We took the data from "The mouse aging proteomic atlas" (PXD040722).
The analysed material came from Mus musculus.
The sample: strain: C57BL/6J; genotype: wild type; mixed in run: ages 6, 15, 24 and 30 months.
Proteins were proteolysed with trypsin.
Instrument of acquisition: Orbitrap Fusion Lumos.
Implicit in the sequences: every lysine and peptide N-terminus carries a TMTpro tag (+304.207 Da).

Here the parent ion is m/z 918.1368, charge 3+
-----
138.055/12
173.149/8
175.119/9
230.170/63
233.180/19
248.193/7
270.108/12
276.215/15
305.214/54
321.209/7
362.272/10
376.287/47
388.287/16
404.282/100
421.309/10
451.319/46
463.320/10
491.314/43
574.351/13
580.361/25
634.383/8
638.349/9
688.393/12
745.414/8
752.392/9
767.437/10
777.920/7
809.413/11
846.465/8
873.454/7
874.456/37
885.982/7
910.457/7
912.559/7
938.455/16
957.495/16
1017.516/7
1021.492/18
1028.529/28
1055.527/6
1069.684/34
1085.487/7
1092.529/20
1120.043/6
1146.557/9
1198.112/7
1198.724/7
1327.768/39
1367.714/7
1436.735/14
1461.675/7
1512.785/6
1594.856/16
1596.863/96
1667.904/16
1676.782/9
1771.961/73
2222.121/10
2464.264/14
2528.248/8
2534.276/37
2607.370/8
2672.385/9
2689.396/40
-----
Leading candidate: VSM(+15.99)NGEM(+15.99)APGDEEGKEK (confidence 0.99)
Explained intensity: 55%
Fragment assignments:
m/z 270.108: int(PGD)
m/z 305.214: intact tag
m/z 376.287: a1
m/z 404.282: b1
m/z 451.319: y1
m/z 463.320: a2
m/z 491.314: b2
m/z 574.351: b3-CH4SO
m/z 580.361: y2
m/z 638.349: b3
m/z 688.393: b4-CH4SO
m/z 745.414: b5-CH4SO
m/z 752.392: b4
m/z 809.413: b5
m/z 874.456: b6-CH4SO
m/z 910.457: a6
m/z 938.455: b6
m/z 1021.492: b7-CH4SO
m/z 1069.684: y4
m/z 1085.487: b7
m/z 1092.529: b8-CH4SO
m/z 1198.724: y5
m/z 1327.768: y6
m/z 1596.863: y9
m/z 1667.904: y10